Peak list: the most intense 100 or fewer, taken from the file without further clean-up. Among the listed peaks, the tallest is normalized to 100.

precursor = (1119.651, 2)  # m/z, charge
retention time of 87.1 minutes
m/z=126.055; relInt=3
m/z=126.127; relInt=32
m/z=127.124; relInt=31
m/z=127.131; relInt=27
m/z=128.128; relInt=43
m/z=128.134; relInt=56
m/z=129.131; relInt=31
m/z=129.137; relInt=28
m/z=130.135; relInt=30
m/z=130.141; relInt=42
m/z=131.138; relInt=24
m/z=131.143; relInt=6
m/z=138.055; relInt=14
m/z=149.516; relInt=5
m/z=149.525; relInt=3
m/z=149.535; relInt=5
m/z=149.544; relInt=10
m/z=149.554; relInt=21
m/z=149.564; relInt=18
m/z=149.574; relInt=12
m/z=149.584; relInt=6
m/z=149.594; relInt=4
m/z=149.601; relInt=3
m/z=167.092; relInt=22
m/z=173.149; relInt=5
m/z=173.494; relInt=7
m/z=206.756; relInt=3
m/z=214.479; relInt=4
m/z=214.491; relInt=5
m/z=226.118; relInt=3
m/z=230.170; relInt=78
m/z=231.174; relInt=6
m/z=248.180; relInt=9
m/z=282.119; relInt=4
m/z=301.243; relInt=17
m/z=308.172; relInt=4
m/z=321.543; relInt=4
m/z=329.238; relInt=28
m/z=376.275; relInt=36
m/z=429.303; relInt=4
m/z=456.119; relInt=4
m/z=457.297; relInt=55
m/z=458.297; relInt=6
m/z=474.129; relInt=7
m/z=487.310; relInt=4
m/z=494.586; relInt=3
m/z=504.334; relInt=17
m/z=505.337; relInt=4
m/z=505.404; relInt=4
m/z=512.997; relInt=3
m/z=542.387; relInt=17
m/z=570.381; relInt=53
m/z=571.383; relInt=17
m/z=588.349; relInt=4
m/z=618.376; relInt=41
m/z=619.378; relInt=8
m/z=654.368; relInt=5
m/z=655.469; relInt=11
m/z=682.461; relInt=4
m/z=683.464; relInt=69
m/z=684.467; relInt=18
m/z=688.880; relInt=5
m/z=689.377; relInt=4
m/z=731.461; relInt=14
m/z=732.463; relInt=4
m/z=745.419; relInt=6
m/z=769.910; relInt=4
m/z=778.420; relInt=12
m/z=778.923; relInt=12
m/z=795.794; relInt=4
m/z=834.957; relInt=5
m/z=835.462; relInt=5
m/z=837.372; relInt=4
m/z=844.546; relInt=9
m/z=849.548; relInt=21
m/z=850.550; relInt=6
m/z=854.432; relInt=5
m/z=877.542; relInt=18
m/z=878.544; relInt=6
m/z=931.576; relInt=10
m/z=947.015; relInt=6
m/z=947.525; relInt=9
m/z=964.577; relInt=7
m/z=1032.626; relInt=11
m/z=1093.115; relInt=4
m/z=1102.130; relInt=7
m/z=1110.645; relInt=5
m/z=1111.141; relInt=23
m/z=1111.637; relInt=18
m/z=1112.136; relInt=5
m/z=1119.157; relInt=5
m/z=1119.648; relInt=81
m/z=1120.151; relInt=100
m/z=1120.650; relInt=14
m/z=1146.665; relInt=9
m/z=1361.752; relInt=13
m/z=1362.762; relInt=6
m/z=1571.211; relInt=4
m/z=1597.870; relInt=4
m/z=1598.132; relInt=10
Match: [+229.1629]-VQLLH[+57.0215]SQNTSLINQK[+229.1629]
Reliability: probable
Mods: a TMT 6/10/11-plex tag on the N-terminus, carbamidomethylation on H5 and a TMT 6/10/11-plex tag on K15 | Monoisotopic mass: 2237.2898 Da | Explained intensity: 84% | Backbone bonds with an ion: 14 of 14 | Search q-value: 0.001
Interpreted peaks: 376.275 [y1] | 504.334 [y2] | 618.376 [y3] | 731.461 [y4] | 844.546 [y5] | 931.576 [y6] | 1032.626 [y7] | 1146.665 [y8] | 1361.752 [y10] | 778.420 [y11^2+] | 834.957 [y12^2+] | 329.238 [b1] | 457.297 [b2] | 570.381 [b3] | 683.464 [b4] | 877.542 [b5] | 964.577 [b6] | 654.368 [b9^2+] | 487.310 [y2-NH3] | 769.910 [y11-NH3^2+] | 947.015 [y14-NH3^2+] | 688.880 [b10-H2O^2+] | 745.419 [b11-H2O^2+] | 301.243 [a1] | 429.303 [a2] | 542.387 [a3] | 655.469 [a4] | 849.548 [a5] | 1110.645 [precursor-H2O^2+] | 1111.141 [precursor-NH3^2+] | 1119.648 [precursor^2+] | 282.119 [int. H[+57.0215]S] | 308.172 [int. LH[+57.0215]] | 230.170 [intact tag] | 126.127 [reporter] | 127.124 [reporter] | 127.131 [reporter] | 128.128 [reporter] | 128.134 [reporter] | 129.131 [reporter] | 129.137 [reporter] | 130.135 [reporter] | 130.141 [reporter] | 131.138 [reporter] | 131.143 [reporter] | 231.174 [intact tag iso1] | 458.297 [b2 iso1] | 505.337 [y2 iso1] | 571.383 [b3 iso1] | 619.378 [y3 iso1] | 684.467 [b4 iso1] | 689.377 [b10-H2O^2+ iso1] | 732.463 [y4 iso1] | 778.923 [y11^2+ iso1] | 835.462 [y12^2+ iso1] | 850.550 [a5 iso1] | 878.544 [b5 iso1] | 947.525 [y14-NH3^2+ iso1] | 1111.637 [precursor-NH3^2+ iso1] | 1112.136 [precursor-NH3^2+ iso2] | 1120.151 [precursor^2+ iso1] | 1120.650 [precursor^2+ iso2] | 1362.762 [y10 iso1]

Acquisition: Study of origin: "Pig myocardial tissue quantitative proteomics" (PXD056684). The sample analysed here came from Sus scrofa domesticus. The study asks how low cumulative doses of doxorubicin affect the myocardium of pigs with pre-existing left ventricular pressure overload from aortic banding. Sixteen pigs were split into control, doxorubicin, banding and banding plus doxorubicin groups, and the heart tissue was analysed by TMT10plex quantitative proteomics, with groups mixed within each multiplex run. Conditions of this sample: strain: Large White; material: myocardial tissue. Protein digestion was performed with trypsin. Setup: Orbitrap Fusion, HCD.